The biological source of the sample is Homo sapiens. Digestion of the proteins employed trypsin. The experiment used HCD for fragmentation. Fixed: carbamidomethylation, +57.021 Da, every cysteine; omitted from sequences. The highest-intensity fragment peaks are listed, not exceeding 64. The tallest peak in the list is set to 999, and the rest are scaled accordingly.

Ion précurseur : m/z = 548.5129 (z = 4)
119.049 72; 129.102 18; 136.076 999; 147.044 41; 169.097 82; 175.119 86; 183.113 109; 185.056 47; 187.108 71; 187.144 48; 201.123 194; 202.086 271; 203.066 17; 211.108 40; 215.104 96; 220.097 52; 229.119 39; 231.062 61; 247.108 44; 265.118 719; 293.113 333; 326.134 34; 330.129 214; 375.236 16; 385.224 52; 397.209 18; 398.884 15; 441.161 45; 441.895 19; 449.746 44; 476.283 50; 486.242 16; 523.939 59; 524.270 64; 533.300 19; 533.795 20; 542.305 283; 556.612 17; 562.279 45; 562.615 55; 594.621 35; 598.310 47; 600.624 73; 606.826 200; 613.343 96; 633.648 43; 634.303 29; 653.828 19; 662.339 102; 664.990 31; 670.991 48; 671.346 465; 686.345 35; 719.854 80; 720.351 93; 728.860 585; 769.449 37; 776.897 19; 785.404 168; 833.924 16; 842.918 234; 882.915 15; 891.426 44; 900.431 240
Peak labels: y1 175.119, y3 375.236, y4 476.283, y5 613.343, y6 769.449, y6^2 385.224, y7^2 449.746, y9^2 542.305, y10^2 606.826, y11^2 671.346, y12^2 728.860, y12^3 486.242, y13^2 785.404, y13^3 523.939, y14^2 842.918, y14^3 562.279, y15^2 900.431, y15^3 600.624, y16^3 633.648, b2 293.113, y9-H2O^2 533.300, y9-NH3^2 533.795, y10-NH3^2 598.310, y11-H2O^2 662.339, y12-H2O^2 719.854, y12-NH3^2 720.351, y13-NH3^2 776.897, y15-H2O^2 891.426, a2 265.118, internal-LS-H2O 183.113, internal-VD-CO 187.108, internal-LS 201.123, internal-DD-CO 203.066, internal-EV-H2O 211.108, internal-VD 215.104, internal-EV 229.119, internal-DD 231.062, internal-VDD 330.129, imm. Y 136.076, y13^3+i 524.270, y14^3+i 562.615
Possible identities:
1. YEVDDIDEEGKERHTLSR (firm)
Modifications: none
Calculated monoisotopic mass: 2190.0189 Da
Precursor mass error: +1.6 ppm
Share of listed intensity explained: 86%
Protein: SAGA-associated factor 29 (SGF29, Q96ES7)
Position in protein: 190-207
Species: Homo sapiens
Neutral mass: 2190.022 Da